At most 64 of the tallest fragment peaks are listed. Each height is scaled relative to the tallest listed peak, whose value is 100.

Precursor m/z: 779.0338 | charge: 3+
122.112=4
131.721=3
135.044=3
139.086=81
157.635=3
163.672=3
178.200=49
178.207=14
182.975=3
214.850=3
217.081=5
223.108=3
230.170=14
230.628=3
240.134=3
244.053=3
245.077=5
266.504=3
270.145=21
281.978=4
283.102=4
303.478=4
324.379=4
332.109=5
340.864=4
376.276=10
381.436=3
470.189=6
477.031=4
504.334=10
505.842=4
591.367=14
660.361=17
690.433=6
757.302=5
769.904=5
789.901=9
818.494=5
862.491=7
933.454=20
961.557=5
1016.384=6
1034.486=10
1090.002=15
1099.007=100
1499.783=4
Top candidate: [Acetyl]-PESNSAEGSDRSEEQVSGAK[TMT6plex] [0.90]
Chemical formula: C90[13C]4H152N27[15N]O41; Calculated mass: 2334.0774 Da; Bond coverage: 8 of 19; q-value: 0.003
Peak assignments: 230.170 intact tag | 376.276 y1 | 470.189 b4 | 504.334 y3 | 591.367 y4 | 660.361 y10 2+ | 690.433 y5 | 757.302 b7 | 789.901 y13 2+ | 818.494 y6 | 933.454 y16 2+ | 1016.384 b10 | 1090.002 y19-NH3 2+

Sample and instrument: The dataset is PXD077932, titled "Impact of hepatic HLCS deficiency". The analysed material came from Mus musculus. Recorded for this sample: run type: fraction series; material: liver; genotype: Hlcs floxed; time: 24 h fasted; tmt mix: eGFP-injected control and iCre-injected Hlcs liver knockout; fraction: 12. Digestion enzyme: trypsin. Acquisition details: instrument Orbitrap Fusion Lumos, fragmentation HCD.